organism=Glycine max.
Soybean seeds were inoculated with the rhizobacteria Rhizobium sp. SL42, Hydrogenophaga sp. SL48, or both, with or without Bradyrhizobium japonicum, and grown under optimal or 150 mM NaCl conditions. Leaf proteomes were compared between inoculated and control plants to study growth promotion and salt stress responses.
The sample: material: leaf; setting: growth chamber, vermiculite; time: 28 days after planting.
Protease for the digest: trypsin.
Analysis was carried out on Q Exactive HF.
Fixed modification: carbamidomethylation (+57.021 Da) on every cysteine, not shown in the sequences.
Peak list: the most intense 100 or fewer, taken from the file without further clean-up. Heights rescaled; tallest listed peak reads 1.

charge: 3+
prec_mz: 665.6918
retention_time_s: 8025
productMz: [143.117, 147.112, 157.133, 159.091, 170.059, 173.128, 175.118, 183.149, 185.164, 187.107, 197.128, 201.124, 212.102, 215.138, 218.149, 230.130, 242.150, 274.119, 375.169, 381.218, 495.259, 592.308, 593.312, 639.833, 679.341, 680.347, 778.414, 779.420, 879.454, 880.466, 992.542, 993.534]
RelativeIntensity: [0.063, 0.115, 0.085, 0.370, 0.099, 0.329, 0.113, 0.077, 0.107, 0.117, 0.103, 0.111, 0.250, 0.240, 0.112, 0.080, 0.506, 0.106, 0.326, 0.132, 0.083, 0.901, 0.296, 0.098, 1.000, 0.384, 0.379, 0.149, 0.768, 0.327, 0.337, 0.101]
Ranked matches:
1. AGLIESWFVITVSPNYAK | very high, 99%
PTMs: none
Monoisotopic mass: 1994.0513 Da
Neutral mass: 1994.054 Da
Ions assigned: 147.112 y1 +K, 218.149 y2 +A, 381.218 y3 +Y, 495.259 y4 +N, 592.308 y5 +P, 679.341 y6 +S, 778.414 y7 +V, 879.454 y8 +T, 992.542 y9 +I, 242.150 b3 +AGL, 201.124 y2-NH3, 187.107 internal VS, 197.128 internal IT-H2O, 212.102 internal PN, 215.138 internal IT, 274.119 internal SW, 375.169 internal PNY, 159.091 immonium W, 593.312 y5 iso1, 680.347 y6 iso1, 779.420 y7 iso1